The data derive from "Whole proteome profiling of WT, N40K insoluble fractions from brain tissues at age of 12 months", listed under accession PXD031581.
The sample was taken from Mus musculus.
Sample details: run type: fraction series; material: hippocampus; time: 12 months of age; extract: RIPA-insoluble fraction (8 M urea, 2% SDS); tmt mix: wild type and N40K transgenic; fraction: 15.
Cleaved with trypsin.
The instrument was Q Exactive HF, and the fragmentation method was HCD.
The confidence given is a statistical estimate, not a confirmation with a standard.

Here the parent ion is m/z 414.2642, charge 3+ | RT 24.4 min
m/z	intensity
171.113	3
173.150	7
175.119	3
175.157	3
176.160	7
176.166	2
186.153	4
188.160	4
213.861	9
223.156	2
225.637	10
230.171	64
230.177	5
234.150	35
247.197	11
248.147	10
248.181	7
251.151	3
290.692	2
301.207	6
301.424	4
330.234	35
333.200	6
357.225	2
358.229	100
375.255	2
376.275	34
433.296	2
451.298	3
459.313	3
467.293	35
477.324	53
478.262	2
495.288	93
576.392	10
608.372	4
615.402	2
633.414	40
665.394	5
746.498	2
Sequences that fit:
1) [+229.1629]-QHLGVTK[+229.1629]: 0.99
Modified residues: a TMT 6/10/11-plex tag on the N-terminus and a TMT 6/10/11-plex tag on K7
Calculated mass: 1239.7705 Da
Mass error: +0.2 ppm
Share of listed intensity explained: 80%
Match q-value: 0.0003
Protein match: U3 small nucleolar RNA-associated protein 4 homolog (Utp4, Q8R2N2)
Protein positions: 187-193
Taxon: Mus musculus
Neutral mass: 1239.771 Da
Order not shown by the fragments: none
Ions assigned:
171.113 → internal LG
223.156 → internal HL-CO
230.171 → whole tag
248.147 → b2++
251.151 → internal HL
330.234 → a1
333.200 → b4++
358.229 → b1
376.275 → y1
459.313 → y2-H2O
467.293 → a2
477.324 → y2
478.262 → b2-NH3
495.288 → b2
576.392 → y3
608.372 → b3
615.402 → y4-H2O
633.414 → y4
665.394 → b4
746.498 → y5